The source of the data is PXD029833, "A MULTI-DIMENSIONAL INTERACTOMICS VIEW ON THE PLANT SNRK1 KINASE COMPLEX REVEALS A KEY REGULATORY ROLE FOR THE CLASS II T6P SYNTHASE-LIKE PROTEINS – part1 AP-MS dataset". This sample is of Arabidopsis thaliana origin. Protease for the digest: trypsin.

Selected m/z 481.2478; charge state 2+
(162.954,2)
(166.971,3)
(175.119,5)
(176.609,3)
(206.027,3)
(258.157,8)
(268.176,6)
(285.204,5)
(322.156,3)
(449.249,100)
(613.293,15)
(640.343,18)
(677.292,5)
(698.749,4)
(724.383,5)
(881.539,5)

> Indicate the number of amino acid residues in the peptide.
It contains 7 residues.

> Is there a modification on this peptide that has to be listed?
Yes, oxidation on M6.

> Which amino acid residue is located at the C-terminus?
Arginine, written R.

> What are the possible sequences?
#1 KRPEEM[+15.9949]R (prob. 0.95)

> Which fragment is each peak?
| m/z | ion |
|---|---|
| 175.12 | y1 |
| 258.16 | y2-CH4SO |
| 268.18 | b2-NH3 |
| 285.20 | b2 |
| 322.16 | y2 |
| 449.25 | precursor-CH4SO 2+ |
| 613.29 | y5-CH4SO |
| 640.34 | b5 |
| 677.29 | y5 |

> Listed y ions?
y1, y2 and y5.